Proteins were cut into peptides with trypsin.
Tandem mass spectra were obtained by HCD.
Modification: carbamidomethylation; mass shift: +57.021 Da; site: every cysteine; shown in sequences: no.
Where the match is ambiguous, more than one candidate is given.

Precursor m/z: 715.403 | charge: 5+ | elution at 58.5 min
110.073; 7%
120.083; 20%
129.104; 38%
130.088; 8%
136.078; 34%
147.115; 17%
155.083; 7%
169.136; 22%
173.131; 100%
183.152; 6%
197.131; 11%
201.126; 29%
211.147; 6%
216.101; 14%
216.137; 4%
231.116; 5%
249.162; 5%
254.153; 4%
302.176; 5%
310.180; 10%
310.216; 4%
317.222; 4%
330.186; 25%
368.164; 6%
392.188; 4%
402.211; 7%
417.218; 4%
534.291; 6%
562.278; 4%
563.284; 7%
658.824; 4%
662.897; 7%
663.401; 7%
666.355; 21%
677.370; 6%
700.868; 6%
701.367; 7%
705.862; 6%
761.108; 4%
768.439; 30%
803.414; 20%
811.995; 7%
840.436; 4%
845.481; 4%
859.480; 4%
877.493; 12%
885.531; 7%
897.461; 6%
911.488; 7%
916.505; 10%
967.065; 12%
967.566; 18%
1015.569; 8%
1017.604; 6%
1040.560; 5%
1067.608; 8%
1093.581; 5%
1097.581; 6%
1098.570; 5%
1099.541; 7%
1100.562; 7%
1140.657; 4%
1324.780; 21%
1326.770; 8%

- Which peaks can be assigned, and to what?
  110.073 → H immonium
120.083 → F immonium
129.104 → y1-H2O
130.088 → y1-NH3
136.078 → Y immonium
147.115 → y1
155.083 → int(GP)
169.136 → int(PV-CO)
173.131 → a2
183.152 → int(PI-CO)
197.131 → int(PV)
201.126 → b2
211.147 → int(PI)
216.101 → int(TN)
216.137 → int(SK)
254.153 → int(GPV)
302.176 → b3
310.216 → int(PIV)
317.222 → y3
368.164 → int(YFG)
402.211 → y7++
417.218 → int(VYGP)
563.284 → b5
662.897 → y12++
663.401 → y12++ isotope
666.355 → y6
803.414 → y7
811.995 → y15++
859.480 → b8-H2O
877.493 → b8
885.531 → y16++
916.505 → y8
967.065 → y17++
967.566 → y17++ isotope
1015.569 → y9
1040.560 → b9
1097.581 → b10
1140.657 → y20++
1324.780 → y12

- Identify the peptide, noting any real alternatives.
  SLTNFSKVYGPVFTVYFGLKPIVVLHGYEAVK
ID confidence: almost certain
Close rivals: -

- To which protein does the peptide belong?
  Cytochrome P450 2C18 (CYP2C18, P33260), residues 53 to 84.

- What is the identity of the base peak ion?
  What appears at m/z 173.131 is a2, namely the first 2 residues (SL), charge 1+, minus CO.

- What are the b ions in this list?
  b2, b3, b5, b8, b9 and b10.